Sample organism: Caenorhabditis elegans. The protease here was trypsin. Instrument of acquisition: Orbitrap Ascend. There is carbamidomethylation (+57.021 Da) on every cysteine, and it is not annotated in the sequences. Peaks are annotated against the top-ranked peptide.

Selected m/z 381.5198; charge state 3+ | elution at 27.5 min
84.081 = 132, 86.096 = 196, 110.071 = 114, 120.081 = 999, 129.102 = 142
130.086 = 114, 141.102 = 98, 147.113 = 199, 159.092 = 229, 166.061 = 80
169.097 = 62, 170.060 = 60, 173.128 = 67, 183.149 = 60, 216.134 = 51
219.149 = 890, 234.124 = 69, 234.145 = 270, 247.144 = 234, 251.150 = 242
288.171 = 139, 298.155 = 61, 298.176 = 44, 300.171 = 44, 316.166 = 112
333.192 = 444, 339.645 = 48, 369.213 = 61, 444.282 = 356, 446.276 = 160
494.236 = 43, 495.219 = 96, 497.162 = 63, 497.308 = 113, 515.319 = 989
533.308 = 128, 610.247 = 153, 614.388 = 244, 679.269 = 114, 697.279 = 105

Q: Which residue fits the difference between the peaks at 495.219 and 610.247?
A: The peaks are 115.028 apart, matching aspartate (D) with residue mass 115.027.

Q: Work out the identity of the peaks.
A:
y1 +K 147.113
y2 +W 333.192
y3 +L 446.276
y4 +S 533.308
b2 +IH 251.150
b4 +Q[Deamidated]D 495.219
b5 +D 610.247
b6 +S 697.279
y1-H2O 129.102
y1-NH3 130.086
y2-NH3 316.166
b6-H2O 679.269
internal-HQ[Deamidated]DD 497.162
Imm-K-NH3 84.081
Imm-L/I 86.096
Imm-H 110.071
Imm-W 159.092

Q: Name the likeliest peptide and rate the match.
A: IHQ[Deamidated]DDSLWK (highly likely)

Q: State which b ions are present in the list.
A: b2, b4, b5 and b6.

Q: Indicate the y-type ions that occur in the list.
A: y1, y2, y3 and y4.

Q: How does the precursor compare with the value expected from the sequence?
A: The calculated m/z equals 381.5207; accordingly, the error equals -2.5 ppm.